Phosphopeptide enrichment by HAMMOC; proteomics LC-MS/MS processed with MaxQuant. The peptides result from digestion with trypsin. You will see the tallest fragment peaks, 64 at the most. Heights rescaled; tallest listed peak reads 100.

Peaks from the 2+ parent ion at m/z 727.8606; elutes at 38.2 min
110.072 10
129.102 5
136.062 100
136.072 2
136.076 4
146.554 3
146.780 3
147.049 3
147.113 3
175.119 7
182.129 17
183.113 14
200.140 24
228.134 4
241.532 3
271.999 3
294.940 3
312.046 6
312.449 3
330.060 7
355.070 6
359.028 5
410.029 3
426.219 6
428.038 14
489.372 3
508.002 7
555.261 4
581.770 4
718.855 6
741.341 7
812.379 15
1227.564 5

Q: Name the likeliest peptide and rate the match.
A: QVSTNLAWEHNR
Posterior probability: 99%

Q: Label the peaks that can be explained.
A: H immonium at 110.072 | y1 at 175.119 | a2 at 200.140 | b2 at 228.134 | y3 at 426.219 | y4 at 555.261 | p-H2O²⁺ at 718.855 | y5 at 741.341 | y6 at 812.379

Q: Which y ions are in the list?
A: y1, y3, y4, y5 and y6.

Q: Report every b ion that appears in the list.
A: b2.